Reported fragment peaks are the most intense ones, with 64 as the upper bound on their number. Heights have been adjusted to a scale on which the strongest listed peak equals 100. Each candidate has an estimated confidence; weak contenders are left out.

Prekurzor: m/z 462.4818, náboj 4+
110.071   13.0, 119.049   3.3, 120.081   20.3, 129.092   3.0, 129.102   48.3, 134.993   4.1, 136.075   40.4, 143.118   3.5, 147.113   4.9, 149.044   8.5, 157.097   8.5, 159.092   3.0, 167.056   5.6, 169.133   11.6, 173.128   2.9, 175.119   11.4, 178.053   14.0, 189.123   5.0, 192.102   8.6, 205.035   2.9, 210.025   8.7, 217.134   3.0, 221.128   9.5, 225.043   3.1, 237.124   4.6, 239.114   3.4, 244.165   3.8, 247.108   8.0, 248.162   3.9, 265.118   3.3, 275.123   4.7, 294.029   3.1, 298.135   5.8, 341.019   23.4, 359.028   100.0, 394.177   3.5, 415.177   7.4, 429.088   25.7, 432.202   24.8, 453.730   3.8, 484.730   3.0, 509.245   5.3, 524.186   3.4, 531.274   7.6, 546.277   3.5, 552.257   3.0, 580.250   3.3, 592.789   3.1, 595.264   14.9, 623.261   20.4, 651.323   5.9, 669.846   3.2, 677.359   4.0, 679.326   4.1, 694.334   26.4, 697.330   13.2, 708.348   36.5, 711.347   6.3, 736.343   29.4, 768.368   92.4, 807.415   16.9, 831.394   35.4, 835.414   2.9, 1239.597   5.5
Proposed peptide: YTFPVGLTHHYVPC(cam)R
Assignment confidence: near certain, 99%
Monoisotopic mass: 1845.8985 Da
Precursor mass error: -0.2 ppm
Protein: ATP-dependent RNA helicase DDX51 (Ddx51, Q6P9R1)
Location: 446-460
Species: Mus musculus
Observed mass: 1845.898 Da
Labelled peaks:
m/z 175.119: y1 +R
m/z 432.202: y3 +PC(cam)
m/z 531.274: y4 +V
m/z 694.334: y5 +Y
m/z 831.394: y6 +H
m/z 484.730: y7++ +H
m/z 1239.597: y10 +GLT
m/z 669.846: y11++ +V
m/z 265.118: b2 +YT
m/z 509.245: b4 +FP
m/z 415.177: y3-NH3
m/z 247.108: b2-H2O
m/z 394.177: b3-H2O
m/z 237.124: a2
m/z 110.071: imm H
m/z 120.081: imm F
m/z 136.075: imm Y

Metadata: Source species: Mus musculus. Enzyme: trypsin. Acquired on Orbitrap Fusion Lumos. Where isotope peaks gave a fragment's charge, it was converted to its singly charged m/z.